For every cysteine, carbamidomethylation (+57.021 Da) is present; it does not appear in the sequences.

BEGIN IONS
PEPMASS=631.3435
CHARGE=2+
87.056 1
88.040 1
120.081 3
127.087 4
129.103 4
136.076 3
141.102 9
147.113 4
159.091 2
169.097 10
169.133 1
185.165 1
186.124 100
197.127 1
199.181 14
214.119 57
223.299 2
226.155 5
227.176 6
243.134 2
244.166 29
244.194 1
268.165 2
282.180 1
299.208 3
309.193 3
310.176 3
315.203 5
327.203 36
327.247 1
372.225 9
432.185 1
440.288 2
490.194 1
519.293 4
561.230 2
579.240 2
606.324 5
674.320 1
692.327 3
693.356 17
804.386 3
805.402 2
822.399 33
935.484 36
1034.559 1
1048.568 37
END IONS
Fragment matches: 147.11 y1 | 244.17 y2 | 315.20 y3 | 372.23 y4 | 519.29 y5 | 606.32 y6 | 693.36 y7 | 822.40 y8 | 935.48 y9 | 1048.57 y10 | 214.12 b2 | 327.20 b3 | 440.29 b4 | 129.10 y1-18 | 226.16 y2-18 | 804.39 y8-18 | 309.19 b3-18 | 310.18 b3-17 | 87.06 a1 | 186.12 a2 | 299.21 a3 | 141.10 internal AP-28 | 169.10 internal AP | 199.18 internal LI-28 | 227.18 internal LI | 243.13 internal IE | 120.08 imm F
Shortlist:
#1 NVLIESSFGAPK (almost certain, 99%)
Monoisotopic mass: 1260.6714 Da | Precursor error: +0.8 ppm | Cleavages seen: 10 of 11 | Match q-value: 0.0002 | Observed mass: 1260.672 Da | Order not fixed by the main ion series: N1-V2

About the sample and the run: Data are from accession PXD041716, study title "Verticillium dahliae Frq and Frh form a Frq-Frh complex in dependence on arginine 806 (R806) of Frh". Sampled organism(s): Verticillium dahliae JR2. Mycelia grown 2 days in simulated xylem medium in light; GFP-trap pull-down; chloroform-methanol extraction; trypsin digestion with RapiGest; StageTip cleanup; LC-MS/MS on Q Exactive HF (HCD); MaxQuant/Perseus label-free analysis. Experimental condition: strain: JR2; material: mycelium; medium: simulated xylem medium; time: 2 days; extract: GFP pull-down eluate. Enzymatic digestion was performed using trypsin. Run on Q Exactive HF. The peak lists were processed by MaxQuant, which moves fragments of known charge to their 1+ m/z.